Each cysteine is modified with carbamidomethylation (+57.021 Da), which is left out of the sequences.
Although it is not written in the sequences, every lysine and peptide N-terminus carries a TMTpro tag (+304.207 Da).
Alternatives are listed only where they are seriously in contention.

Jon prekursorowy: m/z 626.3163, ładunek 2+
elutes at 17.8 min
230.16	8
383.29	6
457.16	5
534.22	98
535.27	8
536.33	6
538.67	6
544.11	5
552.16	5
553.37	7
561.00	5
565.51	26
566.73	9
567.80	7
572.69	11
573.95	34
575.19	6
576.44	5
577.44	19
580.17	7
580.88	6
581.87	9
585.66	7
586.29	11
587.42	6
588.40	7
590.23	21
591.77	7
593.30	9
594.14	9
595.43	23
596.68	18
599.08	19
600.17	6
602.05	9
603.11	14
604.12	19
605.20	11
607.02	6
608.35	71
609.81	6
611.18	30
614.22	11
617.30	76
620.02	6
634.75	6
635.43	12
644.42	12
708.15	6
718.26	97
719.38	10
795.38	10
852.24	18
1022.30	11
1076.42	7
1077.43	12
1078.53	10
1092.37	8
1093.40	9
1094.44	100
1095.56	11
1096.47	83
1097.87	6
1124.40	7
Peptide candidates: {"GGDSSSGPQR": "very likely"}
PTMs: only the fixed ones; Formula: C43[13C]7H83N15[15N]2O20; Cleavages seen: 5 of 9; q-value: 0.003; Neutral mass: 1250.618 Da; Order not shown by the fragments: G1-D3, P8-Q9
Fragment ions: 457.16 y4 | 534.22 b3 | 535.27 b3 M+1 | 544.11 y5 | 593.30 a4 | 603.11 b4-H2O | 614.22 y6-NH3 | 617.30 parent-H2O 2+ | 708.15 b5 | 718.26 y7 | 719.38 y7 M+1 | 795.38 b6 | 852.24 b7 | 1077.43 b9 | 1078.53 b9 M+1

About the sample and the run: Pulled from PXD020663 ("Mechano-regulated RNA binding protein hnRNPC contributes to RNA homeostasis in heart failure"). Source organism: Homo sapiens. The peptides come from proteins digested with trypsin. These are CID spectra acquired on Orbitrap Fusion Lumos. MS2 resolution: low (0.5 m/z tolerance).